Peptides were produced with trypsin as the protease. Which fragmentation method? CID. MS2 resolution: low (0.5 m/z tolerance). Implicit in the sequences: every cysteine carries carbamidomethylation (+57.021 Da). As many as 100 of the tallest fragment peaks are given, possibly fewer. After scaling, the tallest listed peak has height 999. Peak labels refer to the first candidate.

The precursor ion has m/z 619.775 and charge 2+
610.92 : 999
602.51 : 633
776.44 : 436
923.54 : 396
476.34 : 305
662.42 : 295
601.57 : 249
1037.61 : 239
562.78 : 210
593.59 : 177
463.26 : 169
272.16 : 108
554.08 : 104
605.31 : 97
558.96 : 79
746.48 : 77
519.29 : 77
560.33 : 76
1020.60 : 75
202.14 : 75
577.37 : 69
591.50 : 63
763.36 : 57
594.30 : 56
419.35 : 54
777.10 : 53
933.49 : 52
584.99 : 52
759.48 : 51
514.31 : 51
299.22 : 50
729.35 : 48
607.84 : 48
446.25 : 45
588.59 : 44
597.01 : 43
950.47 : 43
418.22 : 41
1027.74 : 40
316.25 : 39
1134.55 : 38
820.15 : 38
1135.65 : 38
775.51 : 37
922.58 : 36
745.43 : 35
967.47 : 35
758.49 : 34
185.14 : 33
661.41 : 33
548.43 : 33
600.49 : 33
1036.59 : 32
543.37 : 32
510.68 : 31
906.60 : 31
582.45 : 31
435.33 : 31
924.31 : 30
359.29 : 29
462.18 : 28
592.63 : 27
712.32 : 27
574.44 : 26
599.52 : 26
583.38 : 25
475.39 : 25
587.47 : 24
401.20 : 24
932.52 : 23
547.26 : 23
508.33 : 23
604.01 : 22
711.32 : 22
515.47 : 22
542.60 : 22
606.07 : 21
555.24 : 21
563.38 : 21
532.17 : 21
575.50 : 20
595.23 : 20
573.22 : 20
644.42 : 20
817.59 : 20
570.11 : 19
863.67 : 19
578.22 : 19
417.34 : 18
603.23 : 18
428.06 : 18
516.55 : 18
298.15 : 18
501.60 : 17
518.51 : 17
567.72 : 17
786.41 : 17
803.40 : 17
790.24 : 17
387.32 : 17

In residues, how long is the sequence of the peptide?
The peptide has 11 residues.

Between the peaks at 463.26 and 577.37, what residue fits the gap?
A difference of 114.11 is observed; it matches asparagine (N), residue mass 114.04.

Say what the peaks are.
272.16: y2, 419.35: y3, 476.34: y4, 605.31: y5, 662.42: y6, 776.44: y7, 923.54: y8, 1037.61: y9, 562.78: y10++, 202.14: b2, 316.25: b3, 463.26: b4, 577.37: b5, 763.36: b7, 967.47: b9, 644.42: y6-H2O, 758.49: y7-H2O, 554.08: y10-H2O++, 298.15: b3-H2O, 299.22: b3-NH3, 446.25: b4-NH3, 560.33: b5-NH3, 745.43: b7-H2O, 803.40: b8-NH3, 950.47: b9-NH3, 1036.59: b10-H2O, 435.33: a4, 610.92: prec-H2O++, 578.22: b5 iso1

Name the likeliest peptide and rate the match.
NSNFNGEGFSR(+10.01) (0.99)

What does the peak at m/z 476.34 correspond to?
mz=476.34; ion=y4; description=the last 4 residues (GFSR), charge 1+

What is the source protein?
Probable quinol oxidase subunit 2 (qoxA, Q99V36), residues 199 to 209.

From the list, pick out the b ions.
b2, b3, b4, b5, b7 and b9.